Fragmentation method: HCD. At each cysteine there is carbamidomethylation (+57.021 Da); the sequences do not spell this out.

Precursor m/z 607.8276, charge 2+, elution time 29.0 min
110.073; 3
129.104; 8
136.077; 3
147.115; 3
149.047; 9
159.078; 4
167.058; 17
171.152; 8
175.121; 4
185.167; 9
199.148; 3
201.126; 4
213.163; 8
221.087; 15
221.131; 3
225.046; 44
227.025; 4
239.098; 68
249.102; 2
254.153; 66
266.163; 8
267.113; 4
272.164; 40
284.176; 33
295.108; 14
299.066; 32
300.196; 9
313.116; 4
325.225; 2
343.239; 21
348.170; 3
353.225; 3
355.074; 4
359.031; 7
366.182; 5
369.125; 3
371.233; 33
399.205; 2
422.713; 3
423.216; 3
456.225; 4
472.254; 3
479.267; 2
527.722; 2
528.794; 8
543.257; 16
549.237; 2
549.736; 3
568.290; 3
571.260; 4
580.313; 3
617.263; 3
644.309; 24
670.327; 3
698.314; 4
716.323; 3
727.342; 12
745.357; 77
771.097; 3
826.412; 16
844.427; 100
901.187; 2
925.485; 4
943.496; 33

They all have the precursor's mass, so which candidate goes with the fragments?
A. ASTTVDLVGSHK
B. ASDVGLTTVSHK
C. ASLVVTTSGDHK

Best fit: C

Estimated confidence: very strong
Peak identities:
* 110.073 = imm H
* 129.104 = y1-H2O+
* 147.115 = y1+
* 159.078 = b2+
* 171.152 = internal VV-CO
* 185.167 = internal LV-CO
* 199.148 = internal VV
* 201.126 = internal SL
* 213.163 = internal LV
* 254.153 = b3-H2O+
* 266.163 = y2-H2O+
* 272.164 = b3+
* 284.176 = y2+
* 300.196 = internal SLV
* 343.239 = a4+
* 353.225 = b4-H2O+
* 371.233 = b4+
* 399.205 = y3+
* 422.713 = y8++
* 456.225 = y4+
* 472.254 = y9++
* 528.794 = y10++
* 543.257 = y5+
* 644.309 = y6+
* 727.342 = y7-H2O+
* 745.357 = y7+
* 826.412 = y8-H2O+
* 844.427 = y8+
* 925.485 = y9-H2O+
* 943.496 = y9+